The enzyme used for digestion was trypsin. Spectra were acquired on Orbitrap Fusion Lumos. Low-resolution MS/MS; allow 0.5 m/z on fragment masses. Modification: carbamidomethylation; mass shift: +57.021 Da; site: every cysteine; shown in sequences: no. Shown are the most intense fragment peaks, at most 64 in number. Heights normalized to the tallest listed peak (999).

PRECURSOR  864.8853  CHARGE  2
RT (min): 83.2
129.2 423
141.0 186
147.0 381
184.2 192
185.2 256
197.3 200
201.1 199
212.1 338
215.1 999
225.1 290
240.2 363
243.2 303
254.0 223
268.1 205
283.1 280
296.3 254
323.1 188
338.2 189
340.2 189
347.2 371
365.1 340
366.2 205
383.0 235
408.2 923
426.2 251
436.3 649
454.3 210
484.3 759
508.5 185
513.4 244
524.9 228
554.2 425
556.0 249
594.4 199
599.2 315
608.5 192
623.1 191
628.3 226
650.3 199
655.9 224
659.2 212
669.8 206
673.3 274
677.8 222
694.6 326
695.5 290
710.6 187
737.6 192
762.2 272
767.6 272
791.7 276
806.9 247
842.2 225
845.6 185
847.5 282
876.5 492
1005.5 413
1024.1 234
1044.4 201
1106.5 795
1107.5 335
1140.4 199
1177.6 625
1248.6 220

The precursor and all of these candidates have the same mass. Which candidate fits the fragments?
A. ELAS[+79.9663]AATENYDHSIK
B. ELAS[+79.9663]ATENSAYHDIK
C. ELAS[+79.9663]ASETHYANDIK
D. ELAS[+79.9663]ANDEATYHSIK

The answer is A, ELAS[+79.9663]AATENYDHSIK. Series b and y, matched ions: 14 for A, 6 for B, 6 for C and 7 for D.

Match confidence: secure
Assigned peaks: 147.0 (y1+); 347.2 (y3+); 484.3 (y4+); 599.2 (y5+); 762.2 (y6+); 876.5 (y7+); 1005.5 (y8+); 1106.5 (y9+); 554.2 (y9++); 1177.6 (y10+); 1248.6 (y11+); 243.2 (b2+); 623.1 (b6+); 129.2 (y1-H2O+); 225.1 (b2-H2O+); 296.3 (b3-H2O+); 383.0 (b4-H3PO4+); 454.3 (b5-H3PO4+); 215.1 (a2+); 1107.5 (y9+ 13C)